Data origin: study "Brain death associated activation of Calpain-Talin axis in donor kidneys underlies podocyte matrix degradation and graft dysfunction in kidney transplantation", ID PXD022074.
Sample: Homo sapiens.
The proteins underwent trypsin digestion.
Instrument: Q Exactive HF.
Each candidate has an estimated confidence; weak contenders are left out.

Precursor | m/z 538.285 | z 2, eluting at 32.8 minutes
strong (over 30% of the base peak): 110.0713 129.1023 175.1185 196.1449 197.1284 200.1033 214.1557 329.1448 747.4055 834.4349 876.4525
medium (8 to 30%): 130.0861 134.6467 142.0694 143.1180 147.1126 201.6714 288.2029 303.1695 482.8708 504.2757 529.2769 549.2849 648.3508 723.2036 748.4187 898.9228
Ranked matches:
  AQEVVMSGVR (90%)
PTMs: none
Chemical formula: C44H78N14O15S
Theoretical neutral mass: 1074.5492 Da
Share of listed intensity explained: 42%
Bond coverage: 5 of 9
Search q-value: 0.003
Source protein: Lysyl oxidase homolog 4 (LOXL4, Q96JB6)
Protein positions: 487-496
Neutral mass: 1074.555 Da
Stretches of unproven order: A1-Q2, M6-V9
Peak labels:
175.12  y1
549.28  y5
648.35  y6
747.41  y7
876.45  y8
200.10  b2
329.14  b3
529.28  prec-H2O 2+